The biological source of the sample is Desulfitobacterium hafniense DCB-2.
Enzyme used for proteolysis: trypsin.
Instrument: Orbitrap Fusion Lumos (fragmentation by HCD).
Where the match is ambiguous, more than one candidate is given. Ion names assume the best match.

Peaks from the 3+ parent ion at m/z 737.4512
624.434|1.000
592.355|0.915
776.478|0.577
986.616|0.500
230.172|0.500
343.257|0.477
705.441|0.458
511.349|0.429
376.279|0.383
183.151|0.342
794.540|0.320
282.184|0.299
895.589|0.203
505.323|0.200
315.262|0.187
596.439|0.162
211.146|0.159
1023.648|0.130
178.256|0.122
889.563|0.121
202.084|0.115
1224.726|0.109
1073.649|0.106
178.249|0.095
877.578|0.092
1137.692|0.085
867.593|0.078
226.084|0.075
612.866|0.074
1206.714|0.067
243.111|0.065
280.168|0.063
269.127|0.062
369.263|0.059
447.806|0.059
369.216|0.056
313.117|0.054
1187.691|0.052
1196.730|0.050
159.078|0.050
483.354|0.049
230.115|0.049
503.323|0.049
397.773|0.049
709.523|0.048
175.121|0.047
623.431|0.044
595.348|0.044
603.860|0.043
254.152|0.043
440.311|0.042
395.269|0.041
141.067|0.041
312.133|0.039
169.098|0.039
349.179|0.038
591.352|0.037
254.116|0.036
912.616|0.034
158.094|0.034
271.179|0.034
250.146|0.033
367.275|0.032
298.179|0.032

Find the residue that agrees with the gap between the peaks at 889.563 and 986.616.
Gap: 97.053 | Match: proline (P) | Residue mass: 97.053

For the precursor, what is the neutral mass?
That works out to 2209.332 Da: (m/z − 1.00728) × 3.

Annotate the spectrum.
376.279 [y1+], 505.323 [y2+], 592.355 [y3+], 705.441 [y4+], 776.478 [y5+], 889.563 [y6+], 986.616 [y7+], 1073.649 [y8+], 1187.691 [y9+], 343.257 [b1+], 440.311 [b2+], 511.349 [b3+], 624.434 [b4+], 794.540 [b6+], 895.589 [b7+], 1023.648 [b8+], 1137.692 [b9+], 1224.726 [b10+], 877.578 [b7-H2O+], 1206.714 [b10-H2O+], 315.262 [a1+], 483.354 [a3+], 596.439 [a4+], 867.593 [a7+], 1196.730 [a10+], 141.067 [int GT-H2O], 159.078 [int GT], 169.098 [int PA], 183.151 [int PI-CO], 202.084 [int NS], 211.146 [int PI], 230.115 [int TQ], 243.111 [int QN], 280.168 [int SPI-H2O], 282.184 [int PAL], 298.179 [int SPI], 369.216 [int SPIA], 395.269 [int PALL], 230.172 [tag ion]

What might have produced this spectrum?
[+229.1629]-LPALLGTQNSPIAISEK[+229.1629]
Match probability: 99%
Alternatives: -

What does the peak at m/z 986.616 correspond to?
m/z 986.616 is y7+: the last 7 residues (PIAISEK), charge 1+.

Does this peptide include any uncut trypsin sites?
The peptide contains none.

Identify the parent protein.
DNA 3'-5' helicase (Dhaf_0641, B8FV60), residues 88 to 104.

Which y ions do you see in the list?
y1, y2, y3, y4, y5, y6, y7, y8 and y9.